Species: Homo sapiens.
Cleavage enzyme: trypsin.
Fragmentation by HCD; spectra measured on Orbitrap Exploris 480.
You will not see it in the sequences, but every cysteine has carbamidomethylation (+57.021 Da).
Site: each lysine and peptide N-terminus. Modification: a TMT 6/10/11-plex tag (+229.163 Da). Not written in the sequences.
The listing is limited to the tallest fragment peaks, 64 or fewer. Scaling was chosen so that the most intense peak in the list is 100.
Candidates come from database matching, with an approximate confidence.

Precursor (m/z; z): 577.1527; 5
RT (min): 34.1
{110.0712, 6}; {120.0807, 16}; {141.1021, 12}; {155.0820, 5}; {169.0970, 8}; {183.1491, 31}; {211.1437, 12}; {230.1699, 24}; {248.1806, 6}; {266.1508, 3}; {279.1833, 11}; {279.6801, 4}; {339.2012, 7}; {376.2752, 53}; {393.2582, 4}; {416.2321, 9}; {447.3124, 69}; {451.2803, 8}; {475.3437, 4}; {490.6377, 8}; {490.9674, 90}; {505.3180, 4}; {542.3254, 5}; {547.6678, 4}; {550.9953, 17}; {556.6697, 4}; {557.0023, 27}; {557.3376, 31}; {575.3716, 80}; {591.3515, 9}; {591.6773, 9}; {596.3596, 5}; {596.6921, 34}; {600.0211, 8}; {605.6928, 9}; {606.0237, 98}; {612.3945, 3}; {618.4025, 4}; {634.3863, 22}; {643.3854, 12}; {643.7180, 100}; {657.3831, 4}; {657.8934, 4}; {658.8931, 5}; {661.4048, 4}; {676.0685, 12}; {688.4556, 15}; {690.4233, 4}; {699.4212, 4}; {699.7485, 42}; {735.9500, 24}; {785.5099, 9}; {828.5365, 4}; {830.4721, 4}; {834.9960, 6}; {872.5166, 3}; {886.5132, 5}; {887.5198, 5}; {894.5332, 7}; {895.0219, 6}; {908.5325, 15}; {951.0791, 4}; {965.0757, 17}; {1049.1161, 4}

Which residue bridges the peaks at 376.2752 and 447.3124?
The spacing of 71.0372 matches alanine (A), whose residue mass is 71.0371.

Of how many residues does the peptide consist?
Residue count: 19.

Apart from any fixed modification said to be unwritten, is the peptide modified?
Yes; deamidation on N2.

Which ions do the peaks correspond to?
m/z 120.0807: immonium F
m/z 141.1021: internal PA-CO
m/z 169.0970: internal PA
m/z 183.1491: internal IP-CO
m/z 211.1437: internal IP
m/z 230.1699: whole tag
m/z 266.1508: internal PAP
m/z 339.2012: internal PIQ
m/z 376.2752: y1
m/z 393.2582: y5^2+
m/z 416.2321: b2
m/z 447.3124: y2
m/z 451.2803: b5^2+
m/z 490.9674: b8^3+
m/z 557.0023: b10^3+
m/z 557.3376: b10^3+ 13C
m/z 575.3716: y3
m/z 606.0237: b11^3+
m/z 643.7180: b12^3+
m/z 676.0685: b13^3+
m/z 688.4556: y4
m/z 699.7485: b14^3+
m/z 735.9500: b8^2+
m/z 785.5099: y5
m/z 834.9960: b10^2+
m/z 908.5325: b11^2+
m/z 965.0757: b12^2+
m/z 1049.1161: b14^2+

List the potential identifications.
AN[Deamidated]AGKPKDPTFIPAPIQAK (confidence 98%)

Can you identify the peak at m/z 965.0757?
That peak, m/z 965.0757, is b12^2+: the first 12 residues (ANAGKPKDPTFI), charge 2+.